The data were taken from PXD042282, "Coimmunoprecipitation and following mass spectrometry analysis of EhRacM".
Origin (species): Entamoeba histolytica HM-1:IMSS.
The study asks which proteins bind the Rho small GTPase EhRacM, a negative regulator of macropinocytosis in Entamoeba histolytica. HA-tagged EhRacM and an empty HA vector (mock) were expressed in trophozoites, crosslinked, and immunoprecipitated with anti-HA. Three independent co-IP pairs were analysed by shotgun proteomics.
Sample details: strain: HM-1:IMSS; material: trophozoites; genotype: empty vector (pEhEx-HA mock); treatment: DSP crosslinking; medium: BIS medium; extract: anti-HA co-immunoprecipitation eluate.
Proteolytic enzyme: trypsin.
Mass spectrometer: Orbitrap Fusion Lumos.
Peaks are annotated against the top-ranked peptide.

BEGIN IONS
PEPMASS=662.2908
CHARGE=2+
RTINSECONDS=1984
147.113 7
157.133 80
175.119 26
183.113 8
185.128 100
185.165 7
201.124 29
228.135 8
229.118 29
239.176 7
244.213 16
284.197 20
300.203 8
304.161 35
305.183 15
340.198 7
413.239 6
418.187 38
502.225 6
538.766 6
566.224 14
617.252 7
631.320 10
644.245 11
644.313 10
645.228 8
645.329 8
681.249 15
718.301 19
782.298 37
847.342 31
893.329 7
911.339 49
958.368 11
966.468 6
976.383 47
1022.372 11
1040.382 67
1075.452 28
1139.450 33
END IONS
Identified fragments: {"a2": 157.133, "y1": 175.119, "b2": 185.128, "int. VE-CO": 201.124, "int. VE": 229.118, "b3": 284.197, "y2": 304.161, "b4": 413.239, "y4-CH4SO": 502.225, "y4": 566.224, "y5-CH4SO": 617.252, "y5": 681.249, "y6-CH4SO": 718.301, "y6": 782.298, "y7-CH4SO": 847.342, "y7-H2O": 893.329, "y7": 911.339, "y8-CH4SO": 976.383, "y8-H2O": 1022.372, "y8": 1040.382, "y9-CH4SO": 1075.452, "y9": 1139.450}
What it could be: {"ALVEETDM(+15.99)DER": 0.99}
PTMs: oxidation on M8
Chemical formula: C52H86N14O24S
Calculated monoisotopic mass: 1322.5660 Da
Error: +0.8 ppm
Matched intensity: 78%
Protein's organism: Entamoeba histolytica
Order not fixed by the main ion series: A1-L2, M8-D9